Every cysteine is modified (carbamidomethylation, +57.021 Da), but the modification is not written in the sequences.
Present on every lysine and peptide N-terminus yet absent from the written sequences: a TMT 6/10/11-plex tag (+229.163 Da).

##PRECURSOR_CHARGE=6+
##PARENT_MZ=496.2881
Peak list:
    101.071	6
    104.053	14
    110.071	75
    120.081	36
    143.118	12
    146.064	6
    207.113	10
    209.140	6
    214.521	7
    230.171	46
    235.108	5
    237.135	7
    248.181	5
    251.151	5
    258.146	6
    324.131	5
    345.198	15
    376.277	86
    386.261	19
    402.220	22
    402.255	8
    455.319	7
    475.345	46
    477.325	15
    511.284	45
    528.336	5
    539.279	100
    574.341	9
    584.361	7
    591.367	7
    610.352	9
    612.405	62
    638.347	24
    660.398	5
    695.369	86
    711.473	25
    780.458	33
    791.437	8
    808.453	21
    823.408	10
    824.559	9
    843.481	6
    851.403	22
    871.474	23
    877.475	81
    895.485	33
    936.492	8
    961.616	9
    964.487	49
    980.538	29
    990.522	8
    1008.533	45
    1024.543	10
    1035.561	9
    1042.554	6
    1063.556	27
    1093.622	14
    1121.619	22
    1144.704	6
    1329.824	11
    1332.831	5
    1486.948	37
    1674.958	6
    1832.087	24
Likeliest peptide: N(+0.98)GHVGISFVPKETGEHLVHVK
Conf.: 0.99
Other contenders: n/a
PTMs: deamidation on N1
Elemental formula: C127[13C]12H221N32[15N]3O36
Monoisotopic mass: 2971.6852 Da
Error: -0.1 ppm
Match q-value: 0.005
From protein: Filamin-A (FLNA, P21333)
Protein positions: 2004-2024
Measured neutral mass: 2971.685 Da
Stretches of unproven order: P10-T13, G14-E15
What each peak is:
- b3, 539.279
- y1, 376.277
- b5, 695.369
- b7-H2O, 877.475
- Imm-H, 110.071
- y3, 612.405
- whole tag, 230.171
- y2, 475.345
- a3, 511.284
- Imm-F, 120.081
- a6, 780.458
- b7, 895.485
- y4, 711.473
- b4, 638.347
- y12, 1832.087
- PKETGE internal, 871.474
- b2, 402.220
- b6, 808.453
- b1, 345.198
- b8-H2O, 1024.543
- SF-CO internal, 207.113
- y8 2+, 574.341
- y5, 824.559
- a4, 610.352
- y6, 961.616
- PK internal, 455.319
- PKE internal, 584.361
- HV internal, 237.135
- b8, 1042.554
- HV-CO internal, 209.140
- GIS internal, 258.146
- SF internal, 235.108
- HL internal, 251.151
- GEH internal, 324.131

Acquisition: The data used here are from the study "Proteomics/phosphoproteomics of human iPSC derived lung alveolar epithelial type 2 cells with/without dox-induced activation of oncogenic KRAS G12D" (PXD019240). Source species: Homo sapiens. Sample conditions: strain: iPSC line with NKX2-1 GFP and SFTPC tdTomato reporters; material: iPSC-derived alveolar epithelial type 2 cells; genotype: doxycycline-inducible KRAS G12D in AAVS1; extract: whole proteome; tmt mix: doxycycline vs vehicle. Digestion enzyme: trypsin. Acquisition instrument: Q Exactive HF-X. Processing: isotope clusters collapsed and converted to charge 1; other peaks left as measured.